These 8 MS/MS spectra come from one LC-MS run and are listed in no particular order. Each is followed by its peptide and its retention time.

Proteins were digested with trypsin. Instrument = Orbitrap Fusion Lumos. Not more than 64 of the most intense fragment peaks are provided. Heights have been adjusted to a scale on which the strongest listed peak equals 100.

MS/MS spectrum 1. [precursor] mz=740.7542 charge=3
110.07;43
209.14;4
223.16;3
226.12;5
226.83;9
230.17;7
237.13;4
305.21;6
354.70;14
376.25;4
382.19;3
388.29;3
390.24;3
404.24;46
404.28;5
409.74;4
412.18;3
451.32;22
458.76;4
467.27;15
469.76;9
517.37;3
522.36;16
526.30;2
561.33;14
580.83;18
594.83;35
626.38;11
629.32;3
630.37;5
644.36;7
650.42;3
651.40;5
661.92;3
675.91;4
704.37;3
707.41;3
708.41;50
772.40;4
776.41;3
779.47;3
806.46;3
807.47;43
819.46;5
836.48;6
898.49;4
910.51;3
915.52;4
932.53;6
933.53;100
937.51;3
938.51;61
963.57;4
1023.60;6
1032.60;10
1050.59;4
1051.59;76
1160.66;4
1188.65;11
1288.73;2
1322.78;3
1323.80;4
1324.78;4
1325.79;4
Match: (+304.21)-AGQFVMLHVPQGEAK(+304.21)
Certainty: secure
Labelled peaks: 110.07 [Imm-H], 209.14 [int HV-CO], 226.12 [int PQ], 237.13 [int HV], 305.21 [whole tag], 376.25 [b1], 382.19 [int MLH], 409.74 [y5-H2O++], 412.18 [int PQGE], 451.32 [y1], 458.76 [y6-NH3++], 467.27 [y6++], 522.36 [y2], 561.33 [b3], 594.83 [b8++], 644.36 [b9++], 651.40 [y3], 779.47 [a5], 807.47 [b5], 819.46 [y5-NH3], 836.48 [y5], 910.51 [a6], 915.52 [y6-H2O], 933.53 [y6], 938.51 [b6], 1023.60 [a7], 1032.60 [y7], 1051.59 [b7], 1160.66 [a8], 1188.65 [b8]
Eluted at 69.9 min

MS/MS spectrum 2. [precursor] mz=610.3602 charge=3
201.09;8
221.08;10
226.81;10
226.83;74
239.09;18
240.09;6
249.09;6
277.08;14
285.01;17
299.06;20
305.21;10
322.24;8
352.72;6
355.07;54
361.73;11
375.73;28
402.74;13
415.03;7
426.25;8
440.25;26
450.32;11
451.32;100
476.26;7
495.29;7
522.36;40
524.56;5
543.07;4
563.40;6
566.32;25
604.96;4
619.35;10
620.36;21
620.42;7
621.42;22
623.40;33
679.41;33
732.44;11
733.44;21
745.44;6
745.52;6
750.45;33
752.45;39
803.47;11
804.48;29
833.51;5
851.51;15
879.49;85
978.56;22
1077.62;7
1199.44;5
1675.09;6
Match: (+304.21)-W(+3.99)ALAEVVETAK(+304.21)
Certainty: probable
Labelled peaks: 201.09 [int AE], 305.21 [whole tag], 451.32 [y1], 495.29 [b1], 522.36 [y2], 566.32 [b2], 623.40 [y3], 679.41 [b3], 732.44 [b4-H2O], 750.45 [b4], 752.45 [y4], 833.51 [y5-H2O], 851.51 [y5], 879.49 [b5], 978.56 [b6], 1077.62 [b7]
Eluted at 86.4 min

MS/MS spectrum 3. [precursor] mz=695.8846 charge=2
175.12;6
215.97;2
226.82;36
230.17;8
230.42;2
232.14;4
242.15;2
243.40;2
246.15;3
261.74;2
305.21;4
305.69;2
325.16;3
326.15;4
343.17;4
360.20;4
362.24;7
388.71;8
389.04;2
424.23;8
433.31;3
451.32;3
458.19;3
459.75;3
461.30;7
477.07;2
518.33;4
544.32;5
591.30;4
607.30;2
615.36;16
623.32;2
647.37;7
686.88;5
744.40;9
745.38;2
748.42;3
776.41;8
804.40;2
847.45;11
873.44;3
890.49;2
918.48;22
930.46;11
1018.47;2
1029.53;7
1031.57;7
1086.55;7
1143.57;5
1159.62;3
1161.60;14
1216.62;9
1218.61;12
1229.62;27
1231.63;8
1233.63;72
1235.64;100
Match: (+304.21)-GVGEEAAIQGR
Certainty: secure
Labelled peaks: 175.12 [y1], 232.14 [y2], 305.21 [whole tag], 343.17 [y3-NH3], 360.20 [y3], 362.24 [b1], 433.31 [a2], 461.30 [b2], 518.33 [b3], 544.32 [y5], 615.36 [y6], 647.37 [b4], 686.88 [precursor-H2O++], 744.40 [y7], 776.41 [b5], 847.45 [b6], 873.44 [y8], 890.49 [a7], 918.48 [b7], 930.46 [y9], 1029.53 [y10], 1031.57 [b8], 1159.62 [b9]
Eluted at 40.7 min

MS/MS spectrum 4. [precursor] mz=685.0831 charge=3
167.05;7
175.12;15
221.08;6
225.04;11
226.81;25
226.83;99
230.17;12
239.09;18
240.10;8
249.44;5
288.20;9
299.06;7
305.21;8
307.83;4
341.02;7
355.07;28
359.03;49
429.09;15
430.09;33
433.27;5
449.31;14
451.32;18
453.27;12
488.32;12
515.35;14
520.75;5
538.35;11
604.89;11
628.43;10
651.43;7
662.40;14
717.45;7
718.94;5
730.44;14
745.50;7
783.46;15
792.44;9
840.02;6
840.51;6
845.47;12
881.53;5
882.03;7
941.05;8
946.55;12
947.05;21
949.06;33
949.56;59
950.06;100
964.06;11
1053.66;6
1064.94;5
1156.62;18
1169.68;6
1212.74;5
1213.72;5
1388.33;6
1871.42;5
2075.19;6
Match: (+304.21)-PILLRPVDDLELTVR
Certainty: secure
Labelled peaks: 175.12 [y1], 305.21 [whole tag], 449.31 [b5++], 488.32 [y4], 515.35 [b2], 604.89 [b8++], 628.43 [b3], 662.40 [b9++], 718.94 [b10++], 730.44 [y6], 783.46 [b11++], 845.47 [y7], 881.53 [b13-H2O++], 882.03 [b13-H2O++ iso1], 1156.62 [y10]
Eluted at 84.7 min

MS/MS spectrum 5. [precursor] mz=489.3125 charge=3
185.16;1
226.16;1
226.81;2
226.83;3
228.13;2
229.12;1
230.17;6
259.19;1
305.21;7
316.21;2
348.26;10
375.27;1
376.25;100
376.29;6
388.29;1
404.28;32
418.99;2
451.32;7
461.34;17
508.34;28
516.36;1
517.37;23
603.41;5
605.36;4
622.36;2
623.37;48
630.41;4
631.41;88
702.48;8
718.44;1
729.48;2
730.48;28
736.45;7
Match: (+304.21)-VINVIN(+0.98)GK(+304.21)
Certainty: secure
Labelled peaks: 226.16 [y1++], 228.13 [int IN], 229.12 [int IN(+0.98)], 305.21 [whole tag], 376.29 [a1], 404.28 [b1], 451.32 [y1], 508.34 [y2], 517.37 [b2], 603.41 [a3], 605.36 [y3-H2O], 623.37 [y3], 631.41 [b3], 702.48 [a4], 718.44 [y4-H2O], 730.48 [b4], 736.45 [y4]
Eluted at 71.6 min

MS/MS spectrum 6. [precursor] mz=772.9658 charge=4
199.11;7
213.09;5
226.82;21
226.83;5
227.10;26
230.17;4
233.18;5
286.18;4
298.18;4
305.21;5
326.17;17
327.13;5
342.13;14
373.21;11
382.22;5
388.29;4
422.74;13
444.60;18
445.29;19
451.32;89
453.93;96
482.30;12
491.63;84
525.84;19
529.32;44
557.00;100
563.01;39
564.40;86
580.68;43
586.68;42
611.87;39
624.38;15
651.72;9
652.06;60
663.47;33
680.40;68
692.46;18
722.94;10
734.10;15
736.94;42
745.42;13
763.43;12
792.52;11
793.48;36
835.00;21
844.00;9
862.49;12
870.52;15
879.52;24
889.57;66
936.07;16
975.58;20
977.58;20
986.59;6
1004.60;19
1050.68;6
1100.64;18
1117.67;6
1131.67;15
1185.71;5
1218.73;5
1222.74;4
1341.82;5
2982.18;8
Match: (+304.21)-VK(+304.21)VN(+0.98)GDHLITALTIDPEVLK(+304.21)
Certainty: probable
Labelled peaks: 199.11 [int PE-CO], 213.09 [int DP], 227.10 [int PE], 286.18 [int ITA], 305.21 [whole tag], 326.17 [int IDP], 342.13 [int DPE], 445.29 [y5++], 451.32 [y1], 453.93 [b7+++], 491.63 [b8+++], 525.84 [b4++], 529.32 [b9+++], 563.01 [b10+++], 564.40 [y2], 586.68 [b11+++], 611.87 [b6++], 624.38 [b12+++], 663.47 [y3], 680.40 [b7++], 734.10 [b15+++], 736.94 [b8++], 792.52 [y4], 793.48 [b9++], 835.00 [b10-H2O++], 844.00 [b10++], 870.52 [b11-H2O++], 879.52 [b11++], 889.57 [y5], 936.07 [b12++], 977.58 [b13-H2O++], 986.59 [b13++], 1004.60 [y6], 1050.68 [b4], 1100.64 [b15++], 1117.67 [y7], 1218.73 [y8], 1222.74 [b6]
Eluted at 85.7 min

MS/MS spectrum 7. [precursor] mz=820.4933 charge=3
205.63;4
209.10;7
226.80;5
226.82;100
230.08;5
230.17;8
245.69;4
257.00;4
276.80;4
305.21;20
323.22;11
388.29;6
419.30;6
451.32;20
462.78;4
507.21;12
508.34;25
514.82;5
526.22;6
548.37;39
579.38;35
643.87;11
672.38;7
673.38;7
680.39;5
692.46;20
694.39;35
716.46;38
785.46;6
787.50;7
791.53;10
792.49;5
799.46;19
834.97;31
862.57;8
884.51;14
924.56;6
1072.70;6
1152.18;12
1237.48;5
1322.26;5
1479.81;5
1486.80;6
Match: (+304.21)-YK(+304.21)QEQ(+0.98)TPLAVIAGK(+304.21)
Certainty: probable
Alternative assignments: (+304.21)-YK(+304.21)Q(+0.98)EQTPLAVIAGK(+304.21), outside chance
The site of the modification is ambiguous.
Labelled peaks (top candidate): 305.21 [whole tag], 451.32 [y1], 508.34 [y2], 514.82 [b3++], 579.38 [y3], 643.87 [b5++], 692.46 [y4], 694.39 [b6++], 791.53 [y5], 799.46 [b8++], 834.97 [b9++], 862.57 [y6], 884.51 [b10++], 1072.70 [y8]
Eluted at 76.3 min

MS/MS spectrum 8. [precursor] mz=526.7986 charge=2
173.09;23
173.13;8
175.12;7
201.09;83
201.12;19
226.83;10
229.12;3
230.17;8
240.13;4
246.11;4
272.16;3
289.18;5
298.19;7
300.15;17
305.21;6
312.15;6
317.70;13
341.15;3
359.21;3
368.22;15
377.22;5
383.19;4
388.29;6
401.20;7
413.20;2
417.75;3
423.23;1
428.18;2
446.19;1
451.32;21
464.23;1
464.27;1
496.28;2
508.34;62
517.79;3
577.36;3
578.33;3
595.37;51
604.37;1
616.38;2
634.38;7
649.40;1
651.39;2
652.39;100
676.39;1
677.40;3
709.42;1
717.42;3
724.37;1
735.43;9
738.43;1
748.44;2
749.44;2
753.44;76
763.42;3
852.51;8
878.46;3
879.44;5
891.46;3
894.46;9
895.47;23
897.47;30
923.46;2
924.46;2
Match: AEVTGSGK(+304.21)
Certainty: secure
Labelled peaks: 173.09 [a2], 173.13 [int VT-CO], 201.09 [b2], 201.12 [int VT], 229.12 [int EV], 246.11 [int TGS], 272.16 [a3], 300.15 [b3], 305.21 [whole tag], 317.70 [y4-H2O++], 368.22 [y5-H2O++], 377.22 [y5++], 383.19 [b4-H2O], 401.20 [b4], 417.75 [y6-H2O++], 451.32 [y1], 508.34 [y2], 517.79 [precursor-H2O++], 577.36 [y3-H2O], 595.37 [y3], 634.38 [y4-H2O], 652.39 [y4], 735.43 [y5-H2O], 753.44 [y5], 852.51 [y6]
Eluted at 25.6 min